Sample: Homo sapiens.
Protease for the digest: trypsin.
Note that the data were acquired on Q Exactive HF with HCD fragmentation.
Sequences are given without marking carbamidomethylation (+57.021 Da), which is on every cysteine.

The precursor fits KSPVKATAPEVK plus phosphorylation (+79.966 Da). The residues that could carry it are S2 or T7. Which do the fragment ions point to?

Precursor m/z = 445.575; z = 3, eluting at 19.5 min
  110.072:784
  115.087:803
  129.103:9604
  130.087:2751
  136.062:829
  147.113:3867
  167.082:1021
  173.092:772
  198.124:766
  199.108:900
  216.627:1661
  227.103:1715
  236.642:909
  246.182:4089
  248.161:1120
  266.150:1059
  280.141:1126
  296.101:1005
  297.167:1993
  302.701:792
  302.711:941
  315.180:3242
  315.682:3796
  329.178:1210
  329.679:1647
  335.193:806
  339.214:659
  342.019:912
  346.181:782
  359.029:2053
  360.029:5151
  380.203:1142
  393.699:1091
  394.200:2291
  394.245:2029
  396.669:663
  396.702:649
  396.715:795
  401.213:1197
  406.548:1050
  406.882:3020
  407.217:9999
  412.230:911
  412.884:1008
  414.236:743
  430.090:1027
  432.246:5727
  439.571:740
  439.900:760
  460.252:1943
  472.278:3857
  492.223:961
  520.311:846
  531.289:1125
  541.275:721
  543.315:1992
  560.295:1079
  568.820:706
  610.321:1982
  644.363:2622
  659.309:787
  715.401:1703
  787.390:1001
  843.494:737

Putting the modification on S2 matches b2+ at 296.101, y6+ at 644.363 and y7+ at 715.401; putting it on T7 does not. The position is S2, as in KS[+79.9663]PVKATAPEVK.

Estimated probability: 0.99
Fragment ions: 129.103 [y1-H2O+], 130.087 [y1-NH3+], 147.113 [y1+], 198.124 [b2-H3PO4+], 236.642 [y4++], 246.182 [y2+], 296.101 [b2+], 346.181 [b6++], 394.245 [b4-H3PO4+], 396.702 [b7++], 439.571 [parent-H2O+++], 439.900 [parent-NH3+++], 472.278 [y4+], 492.223 [b4+], 520.311 [y10++], 543.315 [y5+], 644.363 [y6+], 715.401 [y7+], 843.494 [y8+]